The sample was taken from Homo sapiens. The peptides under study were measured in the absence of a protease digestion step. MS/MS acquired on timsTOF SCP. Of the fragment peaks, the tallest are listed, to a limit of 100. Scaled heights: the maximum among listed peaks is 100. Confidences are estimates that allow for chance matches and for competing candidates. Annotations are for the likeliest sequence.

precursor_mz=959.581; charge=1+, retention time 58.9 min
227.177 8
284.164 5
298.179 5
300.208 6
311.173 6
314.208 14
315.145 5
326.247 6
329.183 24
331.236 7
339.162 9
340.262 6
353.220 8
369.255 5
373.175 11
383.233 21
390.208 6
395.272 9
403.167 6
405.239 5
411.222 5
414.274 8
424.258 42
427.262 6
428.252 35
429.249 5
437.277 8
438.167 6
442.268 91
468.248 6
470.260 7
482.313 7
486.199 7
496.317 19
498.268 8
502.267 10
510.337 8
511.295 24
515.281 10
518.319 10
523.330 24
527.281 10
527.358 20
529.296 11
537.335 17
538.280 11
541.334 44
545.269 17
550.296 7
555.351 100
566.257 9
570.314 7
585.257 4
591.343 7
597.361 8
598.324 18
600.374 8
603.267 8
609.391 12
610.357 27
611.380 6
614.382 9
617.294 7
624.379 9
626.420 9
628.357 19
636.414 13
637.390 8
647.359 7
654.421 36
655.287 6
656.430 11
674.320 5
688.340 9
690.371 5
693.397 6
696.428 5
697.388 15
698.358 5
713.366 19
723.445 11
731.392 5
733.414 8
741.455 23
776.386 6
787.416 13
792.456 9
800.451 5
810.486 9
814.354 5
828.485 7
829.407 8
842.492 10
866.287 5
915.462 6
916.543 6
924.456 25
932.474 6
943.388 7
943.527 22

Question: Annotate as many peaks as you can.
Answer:
405.239,y4
518.319,y5 +I
733.414,y7 +SQ
227.177,b2 +LI
314.208,b3 +S
442.268,b4 +Q
555.351,b5 +I
654.421,b6 +V
741.455,b7 +S
828.485,b8 +S
424.258,b4-H2O
537.335,b5-H2O
636.414,b6-H2O
637.390,b6-NH3
723.445,b7-H2O
810.486,b8-H2O
414.274,a4
527.358,a5
626.420,a6
311.173,internal ISQ-H2O
329.183,internal ISQ
428.252,internal SQIV
429.249,internal SQIV iso1

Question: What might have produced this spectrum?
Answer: LISQIVSSI, probability 99%